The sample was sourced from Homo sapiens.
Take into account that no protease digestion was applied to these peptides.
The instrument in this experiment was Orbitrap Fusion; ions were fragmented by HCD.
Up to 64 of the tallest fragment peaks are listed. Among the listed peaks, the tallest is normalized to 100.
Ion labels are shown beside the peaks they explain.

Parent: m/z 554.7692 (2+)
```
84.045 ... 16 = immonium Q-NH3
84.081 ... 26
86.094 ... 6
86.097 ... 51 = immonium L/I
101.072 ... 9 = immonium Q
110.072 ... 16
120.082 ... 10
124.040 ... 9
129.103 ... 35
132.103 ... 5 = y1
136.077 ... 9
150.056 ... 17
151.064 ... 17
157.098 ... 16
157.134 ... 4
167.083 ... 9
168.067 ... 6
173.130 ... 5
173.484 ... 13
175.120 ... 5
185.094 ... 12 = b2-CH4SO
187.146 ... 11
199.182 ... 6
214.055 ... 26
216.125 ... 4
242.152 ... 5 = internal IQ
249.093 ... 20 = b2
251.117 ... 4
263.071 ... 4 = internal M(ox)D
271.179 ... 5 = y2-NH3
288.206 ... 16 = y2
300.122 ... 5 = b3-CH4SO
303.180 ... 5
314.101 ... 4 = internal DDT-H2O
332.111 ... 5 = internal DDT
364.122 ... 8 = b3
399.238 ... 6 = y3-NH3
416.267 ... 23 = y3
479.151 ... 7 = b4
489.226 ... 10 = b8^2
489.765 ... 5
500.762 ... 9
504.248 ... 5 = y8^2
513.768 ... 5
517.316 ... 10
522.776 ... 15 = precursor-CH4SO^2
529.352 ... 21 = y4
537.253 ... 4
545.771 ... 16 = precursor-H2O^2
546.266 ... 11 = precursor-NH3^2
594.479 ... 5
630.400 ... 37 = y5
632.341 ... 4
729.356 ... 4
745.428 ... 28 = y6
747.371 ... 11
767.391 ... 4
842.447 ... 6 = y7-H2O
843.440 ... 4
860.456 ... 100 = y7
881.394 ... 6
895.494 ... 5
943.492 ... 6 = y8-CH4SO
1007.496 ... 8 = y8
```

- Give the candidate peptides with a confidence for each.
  {"TM(ox)DDTIQRL": "99%"}

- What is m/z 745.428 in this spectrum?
  The signal at m/z 745.428 is annotated y6: the last 6 residues (DTIQRL), charge 1+.

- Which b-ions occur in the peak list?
  b2, b3, b4 and b8.